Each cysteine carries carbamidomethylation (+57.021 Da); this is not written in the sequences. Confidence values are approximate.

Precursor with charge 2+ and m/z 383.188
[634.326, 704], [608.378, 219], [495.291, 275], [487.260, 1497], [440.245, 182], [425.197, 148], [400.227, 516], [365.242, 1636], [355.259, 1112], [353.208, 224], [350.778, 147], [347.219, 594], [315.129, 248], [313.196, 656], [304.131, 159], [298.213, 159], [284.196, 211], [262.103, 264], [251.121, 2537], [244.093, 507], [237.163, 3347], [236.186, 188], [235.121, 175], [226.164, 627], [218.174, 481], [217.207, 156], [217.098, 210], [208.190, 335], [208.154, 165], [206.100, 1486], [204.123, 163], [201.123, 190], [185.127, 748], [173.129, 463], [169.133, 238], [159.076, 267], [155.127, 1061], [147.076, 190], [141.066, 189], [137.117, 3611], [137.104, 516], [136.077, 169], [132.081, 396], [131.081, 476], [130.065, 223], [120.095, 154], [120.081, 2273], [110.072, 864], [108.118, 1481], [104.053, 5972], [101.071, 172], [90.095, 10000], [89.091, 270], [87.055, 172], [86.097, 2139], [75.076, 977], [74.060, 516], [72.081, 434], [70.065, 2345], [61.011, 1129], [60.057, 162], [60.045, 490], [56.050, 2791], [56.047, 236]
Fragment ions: 60.045: immonium S; 104.053: immonium M; 120.081: immonium F; 137.117: y(1)-H2O; 155.127: y(1); 208.154: y(2)-H2O; 226.164: y(2); 244.093: internal SSS-H2O; 251.121: a(2); 262.103: internal SSS; 313.196: y(3); 400.227: y(4); 487.260: y(5); 634.326: y(6)
Best hit: MFSSSAK[Label:13C(6)15N(2)]
Est. probability: 95%
Also possible: none found
Mods: a heavy SILAC label on K7
Calculated mass: 764.3618 Da
Matched intensity: 34%
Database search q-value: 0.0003
Taxon: Homo sapiens

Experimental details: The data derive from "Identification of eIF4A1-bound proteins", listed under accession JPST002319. Sample source (organism): Homo sapiens. Experimental condition: strain: HEK293; material: cells; extract: streptavidin pulldown; silac mix: light naive cells vs heavy SBP-tagged eIF4A1-expressing cells. Proteolysis: trypsin. The measurements were made on Q Exactive.